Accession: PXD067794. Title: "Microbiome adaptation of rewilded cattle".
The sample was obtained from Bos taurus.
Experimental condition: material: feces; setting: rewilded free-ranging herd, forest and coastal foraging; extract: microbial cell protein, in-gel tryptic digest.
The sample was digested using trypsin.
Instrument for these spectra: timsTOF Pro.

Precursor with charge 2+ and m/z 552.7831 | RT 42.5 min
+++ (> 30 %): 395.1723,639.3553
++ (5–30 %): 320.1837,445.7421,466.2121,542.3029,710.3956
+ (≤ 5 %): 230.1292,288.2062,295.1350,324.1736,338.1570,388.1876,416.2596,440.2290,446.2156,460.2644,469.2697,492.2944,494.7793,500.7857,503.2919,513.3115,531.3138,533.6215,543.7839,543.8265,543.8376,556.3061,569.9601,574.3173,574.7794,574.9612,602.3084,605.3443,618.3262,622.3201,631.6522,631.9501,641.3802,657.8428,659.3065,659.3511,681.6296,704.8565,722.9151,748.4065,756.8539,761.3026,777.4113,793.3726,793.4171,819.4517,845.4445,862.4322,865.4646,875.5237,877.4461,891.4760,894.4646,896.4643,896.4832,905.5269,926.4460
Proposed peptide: [-17.0265]-QPWAPPQAAR
P(correct): 90%
Modified residues: cyclisation to pyroglutamate on the N-terminus | Formula: C51H73N15O13 | Cleavages seen: 4 of 9 | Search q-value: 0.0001 | Organism: Bos taurus | Precursor neutral mass: 1103.552 Da
Interpreted peaks:
y6++: 320.1837
b3+: 395.1723
y8-NH3++: 440.2290
b4+: 466.2121
y5+: 542.3029
precursor-H2O++: 543.7839
y6-NH3+: 622.3201
y6+: 639.3553
y7+: 710.3956
y8+: 896.4643